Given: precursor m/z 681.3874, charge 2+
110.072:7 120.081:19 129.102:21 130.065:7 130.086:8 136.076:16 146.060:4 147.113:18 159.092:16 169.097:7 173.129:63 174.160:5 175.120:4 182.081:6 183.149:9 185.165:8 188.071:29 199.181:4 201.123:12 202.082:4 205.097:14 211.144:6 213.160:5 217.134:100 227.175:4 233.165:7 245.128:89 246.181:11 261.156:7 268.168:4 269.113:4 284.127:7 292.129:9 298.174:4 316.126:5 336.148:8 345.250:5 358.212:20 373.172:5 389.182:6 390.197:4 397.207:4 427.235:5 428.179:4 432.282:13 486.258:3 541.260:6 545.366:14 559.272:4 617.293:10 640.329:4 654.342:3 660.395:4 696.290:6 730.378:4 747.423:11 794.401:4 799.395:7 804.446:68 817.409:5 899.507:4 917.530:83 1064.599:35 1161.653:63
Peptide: SIPFLGSDISVVK (prob. 0.99)
Mods: none
Molecular formula: C63H104N14O19
Calculated monoisotopic mass: 1360.7602 Da
Precursor error: +0.0 ppm
Bond coverage: 11 of 12
Protein: Saccharopine dehydrogenase-like oxidoreductase (Sccpdh, Q8R127)
Position in protein: 245-257
Organism: Mus musculus
Cleavage: one end was not made by the enzyme
Residues the ladder does not order: S1-I2
Annotated peaks: {"120.08": "immonium F", "129.10": "y1-H2O+", "130.09": "y1-NH3+", "147.11": "y1+", "173.13": "a2+", "183.15": "int IP-CO", "201.12": "b2+", "211.14": "int IP", "217.13": "int PF-CO", "245.13": "int PF", "246.18": "y2+", "298.17": "b3+", "345.25": "y3+", "358.21": "int IPF", "373.17": "int LGSD", "427.24": "b4-H2O+", "432.28": "y4+", "545.37": "y5+", "617.29": "int PFLGSD", "660.40": "y6+", "747.42": "y7+", "799.40": "b8-H2O+", "804.45": "y8+", "817.41": "b8+", "917.53": "y9+", "1064.60": "y10+", "1161.65": "y11+"}

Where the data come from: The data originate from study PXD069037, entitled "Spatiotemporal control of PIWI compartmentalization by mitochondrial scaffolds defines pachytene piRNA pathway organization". The sample was sourced from Mus musculus. Sample conditions: material: testis; genotype: wild type; time: adult; extract: immunoprecipitate. The sample was digested using trypsin. Recorded on Q Exactive. Where isotope peaks gave a fragment's charge, it was converted to its singly charged m/z.